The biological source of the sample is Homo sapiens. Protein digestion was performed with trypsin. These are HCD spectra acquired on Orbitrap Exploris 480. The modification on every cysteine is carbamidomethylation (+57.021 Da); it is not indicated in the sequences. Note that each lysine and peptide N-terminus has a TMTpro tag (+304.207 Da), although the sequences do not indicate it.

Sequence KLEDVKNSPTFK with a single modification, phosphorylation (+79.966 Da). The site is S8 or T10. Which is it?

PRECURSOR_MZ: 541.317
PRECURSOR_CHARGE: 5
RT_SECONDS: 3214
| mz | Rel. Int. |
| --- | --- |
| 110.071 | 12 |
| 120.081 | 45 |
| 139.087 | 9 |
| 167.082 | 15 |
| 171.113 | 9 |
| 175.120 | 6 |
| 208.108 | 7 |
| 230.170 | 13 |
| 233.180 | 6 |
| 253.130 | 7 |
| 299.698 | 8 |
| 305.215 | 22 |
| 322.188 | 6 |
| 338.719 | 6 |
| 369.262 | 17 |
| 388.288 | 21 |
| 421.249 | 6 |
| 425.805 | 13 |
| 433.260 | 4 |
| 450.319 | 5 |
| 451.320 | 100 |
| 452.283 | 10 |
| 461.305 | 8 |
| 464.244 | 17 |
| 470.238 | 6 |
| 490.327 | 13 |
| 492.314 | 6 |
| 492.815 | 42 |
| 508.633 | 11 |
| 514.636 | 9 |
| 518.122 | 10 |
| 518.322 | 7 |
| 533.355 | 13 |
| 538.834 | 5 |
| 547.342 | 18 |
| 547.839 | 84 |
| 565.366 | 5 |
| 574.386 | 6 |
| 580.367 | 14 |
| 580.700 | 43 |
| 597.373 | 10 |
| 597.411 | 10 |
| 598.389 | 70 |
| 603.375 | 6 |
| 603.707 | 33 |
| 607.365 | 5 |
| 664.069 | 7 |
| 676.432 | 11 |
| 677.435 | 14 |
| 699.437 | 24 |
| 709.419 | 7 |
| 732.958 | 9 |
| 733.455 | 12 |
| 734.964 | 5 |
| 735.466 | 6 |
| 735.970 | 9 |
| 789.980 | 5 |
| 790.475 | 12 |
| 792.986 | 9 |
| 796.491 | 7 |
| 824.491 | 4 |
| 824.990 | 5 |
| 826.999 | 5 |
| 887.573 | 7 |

The modification is on S8: KLEDVKNS(+79.97)PTFK. Judged by y3 at 699.437 and y4 at 796.491, the fit is to S8 and not to T10.

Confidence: 99%
Assignments:
451.32 → y1
598.39 → y2
299.70 → y2(2+)
699.44 → y3
796.49 → y4
369.26 → b1(2+)
425.81 → b2(2+)
490.33 → b3(2+)
547.84 → b4(2+)
597.37 → b5(2+)
580.70 → b7(3+)
433.26 → y5-H3PO4(2+)
538.83 → b4-H2O(2+)
120.08 → imm(F)
305.22 → cleaved tag